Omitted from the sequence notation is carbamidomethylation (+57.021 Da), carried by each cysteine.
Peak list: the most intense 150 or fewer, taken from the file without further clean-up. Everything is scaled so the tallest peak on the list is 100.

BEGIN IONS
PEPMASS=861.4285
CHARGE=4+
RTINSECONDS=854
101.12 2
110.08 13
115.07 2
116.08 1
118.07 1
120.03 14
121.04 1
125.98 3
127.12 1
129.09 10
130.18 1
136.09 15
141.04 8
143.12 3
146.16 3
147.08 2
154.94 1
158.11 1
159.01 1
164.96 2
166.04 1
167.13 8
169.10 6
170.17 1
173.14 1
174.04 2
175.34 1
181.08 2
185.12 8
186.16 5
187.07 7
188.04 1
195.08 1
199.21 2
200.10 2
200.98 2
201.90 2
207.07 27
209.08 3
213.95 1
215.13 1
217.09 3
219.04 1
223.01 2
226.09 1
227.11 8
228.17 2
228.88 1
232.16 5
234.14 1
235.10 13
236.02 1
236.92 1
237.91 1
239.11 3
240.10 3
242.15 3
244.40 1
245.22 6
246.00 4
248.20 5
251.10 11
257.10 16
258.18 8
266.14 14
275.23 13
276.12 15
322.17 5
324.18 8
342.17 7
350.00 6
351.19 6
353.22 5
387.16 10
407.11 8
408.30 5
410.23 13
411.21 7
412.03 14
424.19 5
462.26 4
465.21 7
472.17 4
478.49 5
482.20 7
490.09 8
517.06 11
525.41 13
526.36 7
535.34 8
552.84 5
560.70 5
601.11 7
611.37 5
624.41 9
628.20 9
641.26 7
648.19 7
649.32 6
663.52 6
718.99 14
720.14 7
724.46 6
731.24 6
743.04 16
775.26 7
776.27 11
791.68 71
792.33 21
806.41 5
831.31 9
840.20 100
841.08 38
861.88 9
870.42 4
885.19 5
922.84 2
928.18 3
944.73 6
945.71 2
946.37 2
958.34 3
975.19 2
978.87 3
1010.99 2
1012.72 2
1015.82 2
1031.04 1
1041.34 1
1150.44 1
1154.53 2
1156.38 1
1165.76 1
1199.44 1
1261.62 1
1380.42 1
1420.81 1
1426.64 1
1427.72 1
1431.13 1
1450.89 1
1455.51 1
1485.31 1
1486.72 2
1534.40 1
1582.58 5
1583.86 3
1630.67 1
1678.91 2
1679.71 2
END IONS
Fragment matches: y_2 +KK = 275.23, y_3 +H = 412.03, y_4 +I = 525.41, y_5 +V = 624.41, y_7 +FV = 870.42, y_13^2 = 743.04, y_14^2 +P = 791.68, y_15^2 +P = 840.20, b_2 +AY = 235.10, b_3 +S = 322.17, b_5 +PA = 490.09, b_7 +IQ = 731.24, y_1-H2O = 129.09, y_2-H2O = 257.10, b_2-H2O = 217.09, b_5-H2O = 472.17, a_2 or y_3^2 = 207.07, y_15-H2O^2 or y_15-NH3^2 = 831.31, imm H = 110.08, imm F = 120.03, imm Y = 136.09
Possible identities:
#1 AYSPAIQMFQQIAADEPPPDGCNAFVVIHKK (secure)
Mods: only the fixed ones
Chemical formula: C155H236N40O45S2
Intensity explained: 41%

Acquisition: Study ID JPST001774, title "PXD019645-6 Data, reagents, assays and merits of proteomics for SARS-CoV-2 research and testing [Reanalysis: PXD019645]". Protease for the digest: trypsin. The spectra were recorded on Orbitrap Fusion Lumos. Fragment m/z values are accurate only to about 0.5.